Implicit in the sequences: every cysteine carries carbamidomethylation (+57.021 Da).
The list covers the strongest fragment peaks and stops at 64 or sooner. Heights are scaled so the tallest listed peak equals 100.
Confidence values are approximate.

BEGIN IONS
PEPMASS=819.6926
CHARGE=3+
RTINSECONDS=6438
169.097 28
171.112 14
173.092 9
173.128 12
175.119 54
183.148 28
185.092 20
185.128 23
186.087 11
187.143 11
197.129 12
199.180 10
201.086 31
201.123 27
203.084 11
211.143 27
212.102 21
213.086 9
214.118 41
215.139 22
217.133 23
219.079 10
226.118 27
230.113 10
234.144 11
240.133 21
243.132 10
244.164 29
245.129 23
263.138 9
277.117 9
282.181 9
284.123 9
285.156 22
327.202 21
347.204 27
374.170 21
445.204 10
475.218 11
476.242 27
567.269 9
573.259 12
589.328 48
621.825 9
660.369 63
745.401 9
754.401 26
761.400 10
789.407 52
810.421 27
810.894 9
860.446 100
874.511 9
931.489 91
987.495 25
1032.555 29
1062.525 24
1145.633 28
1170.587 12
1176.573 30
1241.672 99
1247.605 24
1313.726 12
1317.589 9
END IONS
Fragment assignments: 175.119 = y(1) +R, 347.204 = y(3) +AT, 476.242 = y(4) +E, 589.328 = y(5) +L, 660.369 = y(6) +A, 789.407 = y(7) +E, 860.446 = y(8) +A, 931.489 = y(9) +A, 1062.525 = y(10) +M, 1176.573 = y(11) +N, 1247.605 = y(12) +A, 230.113 = y(4)-NH3(2+), 374.170 = internal PFE
Matches:
1. GDSCSPFEAQMANMAAEALEATR: good
Modified residues: only the fixed ones; Monoisotopic mass: 2456.0406 Da; Precursor error: +6.2 ppm; Observed mass: 2456.056 Da; Order not fixed by the main ion series: G1-M11, A21-T22

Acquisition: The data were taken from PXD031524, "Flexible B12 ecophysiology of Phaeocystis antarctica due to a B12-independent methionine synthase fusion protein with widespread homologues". Sample: Phaeocystis antarctica. The study examines how the Antarctic haptophyte Phaeocystis antarctica responds to a matrix of iron and vitamin B12 conditions, testing whether it requires B12. Cultures were analysed by label-free shotgun proteomics with proteogenomics, which detected a B12-independent methionine synthase fusion protein (MetE-fusion). Protein cleavage by trypsin. Note that the instrument was Q Exactive.